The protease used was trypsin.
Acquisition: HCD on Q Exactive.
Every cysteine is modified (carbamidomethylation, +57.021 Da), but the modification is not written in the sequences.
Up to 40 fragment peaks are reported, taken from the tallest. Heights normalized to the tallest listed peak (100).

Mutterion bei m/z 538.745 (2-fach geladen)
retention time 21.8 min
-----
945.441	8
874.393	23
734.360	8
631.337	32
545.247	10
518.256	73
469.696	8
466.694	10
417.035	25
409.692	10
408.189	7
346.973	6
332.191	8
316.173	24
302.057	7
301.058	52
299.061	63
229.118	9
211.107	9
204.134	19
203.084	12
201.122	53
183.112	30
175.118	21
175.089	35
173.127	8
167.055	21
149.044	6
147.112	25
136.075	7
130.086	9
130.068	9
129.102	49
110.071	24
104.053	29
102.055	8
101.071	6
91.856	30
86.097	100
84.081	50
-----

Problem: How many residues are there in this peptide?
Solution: It has 9 residues.

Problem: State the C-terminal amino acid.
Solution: Lysine [K].

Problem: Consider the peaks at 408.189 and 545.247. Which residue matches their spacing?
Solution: Gap 137.058: histidine (H), residue mass 137.059.

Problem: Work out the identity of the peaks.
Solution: y1 (147.112), y3 (408.189), y4 (545.247), y8 (945.441), b2 (203.084), y1-18 (129.102), y1-17 (130.086), a2 (175.089), immonium K-17 (84.081), immonium L/I (86.097), immonium E (102.055), immonium M (104.053), immonium H (110.071)

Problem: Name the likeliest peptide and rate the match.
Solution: MASLEHCTK (99%)